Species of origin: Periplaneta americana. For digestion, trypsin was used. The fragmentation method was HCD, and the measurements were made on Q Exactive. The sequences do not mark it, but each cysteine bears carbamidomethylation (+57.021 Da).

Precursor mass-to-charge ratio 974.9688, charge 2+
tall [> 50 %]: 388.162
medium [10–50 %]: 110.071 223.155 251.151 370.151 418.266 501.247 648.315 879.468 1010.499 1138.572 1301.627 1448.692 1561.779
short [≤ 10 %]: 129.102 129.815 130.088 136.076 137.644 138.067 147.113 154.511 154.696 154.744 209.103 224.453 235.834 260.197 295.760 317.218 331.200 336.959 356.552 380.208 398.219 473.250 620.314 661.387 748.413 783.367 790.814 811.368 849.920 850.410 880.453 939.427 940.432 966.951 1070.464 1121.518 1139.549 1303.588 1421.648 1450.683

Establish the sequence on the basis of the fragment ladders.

The precursor ion at m/z 974.9688 carries charge 2+, so its neutral mass is 1947.923 Da.

The y ions, taken from the C-terminus, build up from water plus a proton (19.018):
y1 147.113: +128.095 = K
y2 260.197: +113.084 = L/I
y3 317.218: +57.021 = G
y4 418.266: +101.048 = T
y(n) 661.387: +243.121 = possibly D + K, or R + S (order not shown)
y(n) 748.413: +87.026 = S
y(n) 879.468: +131.055 = M
y(n) 1010.499: +131.031 = M
y(n) 1138.572: +128.073 = Q
y(n) 1301.627: +163.055 = Y
y(n) 1448.692: +147.065 = F
y(n) 1561.779: +113.087 = L/I
From the end of the y ladder to the whole peptide (MH+): 387.15 = an open gap

b ions read from the N-terminal end; the starting point is a proton (1.007):
b(n) 388.162: +387.155 = an open gap
b(n) 501.247: +113.085 = L/I
b(n) 648.315: +147.068 = F
b(n) 811.368: +163.053 = Y
b(n) 939.427: +128.059 = Q
b(n) 1070.464: +131.037 = M

These steps get as far as {387.155}LFYQMMS{243.121}TGLK, leaving the gaps open. Leu and Ile weigh the same, so both are written L.

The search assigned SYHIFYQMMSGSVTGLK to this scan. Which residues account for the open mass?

387.155 = SYH (calculated 387.154)
243.121 = GSV (calculated 243.122)
Its calculated mass is 1947.922 Da, and the precursor gives 1947.923.

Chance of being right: 99%
Ion assignments: 388.162 -> b3 | 1448.692 -> y13 | 501.247 -> b4 | 110.071 -> immonium H | 370.151 -> b3-H2O | 1301.627 -> y12 | 1010.499 -> y10 | 648.315 -> b5 | 223.155 -> internal HI-CO | 1561.779 -> y14 | 1138.572 -> y11 | 879.468 -> y9 | 418.266 -> y4 | 251.151 -> internal HI | 748.413 -> y8 | 849.920 -> y15^2 | 661.387 -> y7 | 473.250 -> a4 | 811.368 -> b6 | 317.218 -> y3 | 147.113 -> y1 | 129.102 -> y1-H2O | 398.219 -> internal HIF | 136.076 -> immonium Y | 1070.464 -> b8 | 940.432 -> b7 iso1 | 260.197 -> y2 | 1121.518 -> y11-NH3 | 939.427 -> b7 | 130.088 -> y1-NH3